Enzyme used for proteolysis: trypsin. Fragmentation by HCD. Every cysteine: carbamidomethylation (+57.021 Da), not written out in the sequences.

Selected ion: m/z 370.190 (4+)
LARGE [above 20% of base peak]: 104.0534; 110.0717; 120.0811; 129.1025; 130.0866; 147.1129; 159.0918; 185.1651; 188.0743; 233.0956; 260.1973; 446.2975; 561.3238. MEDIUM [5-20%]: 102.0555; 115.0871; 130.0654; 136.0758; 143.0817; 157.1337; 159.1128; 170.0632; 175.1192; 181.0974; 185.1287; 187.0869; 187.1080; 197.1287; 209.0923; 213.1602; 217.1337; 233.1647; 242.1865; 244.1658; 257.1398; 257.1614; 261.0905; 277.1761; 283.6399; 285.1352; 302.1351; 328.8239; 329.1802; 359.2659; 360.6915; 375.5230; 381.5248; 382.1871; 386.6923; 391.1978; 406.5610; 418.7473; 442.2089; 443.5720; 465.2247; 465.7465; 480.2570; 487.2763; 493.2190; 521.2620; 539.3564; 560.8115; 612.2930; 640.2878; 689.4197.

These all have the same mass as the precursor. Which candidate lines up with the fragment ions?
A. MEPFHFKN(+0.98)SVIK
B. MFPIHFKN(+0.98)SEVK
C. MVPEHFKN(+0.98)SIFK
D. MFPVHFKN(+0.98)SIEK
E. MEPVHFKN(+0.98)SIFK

Choice A (MEPFHFKN(+0.98)SVIK).

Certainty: probable
What each peak is:
102.0555  Imm-E
104.0534  Imm-M
110.0717  Imm-H
120.0811  Imm-F
129.1025  y1-H2O
130.0866  y1-NH3
147.1129  y1
159.1128  internal SV-CO
185.1651  internal VI-CO
187.1080  internal SV
213.1602  internal VI
233.0956  a2
242.1865  y2-H2O
257.1398  internal FH-CO
260.1973  y2
261.0905  b2
285.1352  internal FH
302.1351  internal N(+0.98)SV
359.2659  y3
382.1871  internal PFH
391.1978  internal FKN(+0.98)
406.5610  y10(3+)
418.7473  y7(2+)
446.2975  y4
487.2763  y8(2+)
560.8115  y9(2+)
561.3238  y5
689.4197  y6